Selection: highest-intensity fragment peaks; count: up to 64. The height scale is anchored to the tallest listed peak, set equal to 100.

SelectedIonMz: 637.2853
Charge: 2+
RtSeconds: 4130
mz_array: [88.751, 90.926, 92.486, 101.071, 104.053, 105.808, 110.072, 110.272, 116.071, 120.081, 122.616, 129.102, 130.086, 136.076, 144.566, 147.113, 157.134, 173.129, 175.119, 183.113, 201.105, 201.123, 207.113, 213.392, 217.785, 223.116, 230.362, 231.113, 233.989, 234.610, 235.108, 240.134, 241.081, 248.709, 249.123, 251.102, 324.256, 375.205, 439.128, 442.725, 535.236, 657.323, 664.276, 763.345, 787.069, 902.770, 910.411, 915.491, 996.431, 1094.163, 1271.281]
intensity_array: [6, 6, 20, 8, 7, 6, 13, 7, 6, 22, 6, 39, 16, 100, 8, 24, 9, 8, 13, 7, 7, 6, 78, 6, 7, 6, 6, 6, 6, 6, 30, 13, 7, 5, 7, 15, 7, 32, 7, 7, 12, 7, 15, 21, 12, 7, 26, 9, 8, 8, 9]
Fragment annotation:
147.113,y1 +K
375.205,y3 +PM
535.236,y4 +C[Carbamidomethyl]
664.276,y5 +E
763.345,y6 +V
910.411,y7 +F
235.108,b2 +AY
129.102,y1-H2O
130.086,y1-NH3
207.113,a2
104.053,imm M
120.081,imm F
136.076,imm Y
Interpretation: AYEFVEC[Carbamidomethyl]PMK
Match confidence: 0.99
Other contenders: none
Mods: carbamidomethylation on C7
Chemical formula: C57H84N12O17S2
Error: +3.3 ppm
Share of listed intensity explained: 58%
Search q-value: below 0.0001
Taxon: Dicentrarchus labrax
Measured neutral mass: 1272.556 Da
Residues whose order the peaks leave open: A1-Y2, P8-M9

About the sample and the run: In terms of species, the sample is from Dicentrarchus labrax. The digestion used trypsin. Run on Q Exactive.